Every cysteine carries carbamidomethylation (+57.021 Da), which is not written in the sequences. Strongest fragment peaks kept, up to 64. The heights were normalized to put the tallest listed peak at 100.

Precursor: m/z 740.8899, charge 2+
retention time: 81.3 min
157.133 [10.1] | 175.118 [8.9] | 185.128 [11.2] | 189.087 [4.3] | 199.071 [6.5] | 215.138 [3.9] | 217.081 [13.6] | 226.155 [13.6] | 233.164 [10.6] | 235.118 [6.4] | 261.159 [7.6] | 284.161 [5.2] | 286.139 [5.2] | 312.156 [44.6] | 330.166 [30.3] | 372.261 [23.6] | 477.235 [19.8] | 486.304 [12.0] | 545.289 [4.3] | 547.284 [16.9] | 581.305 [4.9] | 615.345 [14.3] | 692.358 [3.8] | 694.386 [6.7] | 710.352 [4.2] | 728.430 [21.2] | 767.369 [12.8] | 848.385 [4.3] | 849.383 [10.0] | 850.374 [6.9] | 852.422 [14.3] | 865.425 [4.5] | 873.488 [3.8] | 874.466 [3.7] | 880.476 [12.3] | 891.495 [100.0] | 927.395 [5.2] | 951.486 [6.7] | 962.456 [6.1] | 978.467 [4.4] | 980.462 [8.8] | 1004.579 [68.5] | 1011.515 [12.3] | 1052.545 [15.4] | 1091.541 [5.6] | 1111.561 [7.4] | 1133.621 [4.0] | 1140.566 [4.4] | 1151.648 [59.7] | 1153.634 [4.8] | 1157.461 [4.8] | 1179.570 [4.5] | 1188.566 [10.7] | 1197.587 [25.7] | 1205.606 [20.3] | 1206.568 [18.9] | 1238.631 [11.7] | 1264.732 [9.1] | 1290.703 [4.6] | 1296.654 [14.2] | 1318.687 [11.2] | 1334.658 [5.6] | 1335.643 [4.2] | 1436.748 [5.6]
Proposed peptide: AIVGEMTVEQLYK (prob. 90%)
Modifications: none | Chemical formula: C66H109N15O21S | Calculated mass: 1479.7643 Da | Error: +0.6 ppm | Share of listed intensity explained: 12% | Bond coverage: 6 of 12 | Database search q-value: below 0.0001 | Precursor neutral mass: 1479.765 Da | Order not fixed by the main ion series: A1-I2, T7-Y12
Peak assignments: 157.133: a2, 185.128: b2, 880.476: y7, 1011.515: y8, 1140.566: y9, 1179.570: y10-H2O, 1197.587: y10, 1296.654: y11, 1334.658: b12
Apparently also in the isolation window: DTLFIYLENPKK (2+, m/z 740.91): 217.081: b2, 330.166: b3, 372.261: y3, 477.235: b4, 486.304: y4, 615.345: y5, 728.430: y6, 891.495: y7, 1004.579: y8, 1151.648: y9, 1264.732: y10

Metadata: enzyme=trypsin. Acquisition instrument: Orbitrap Fusion Lumos.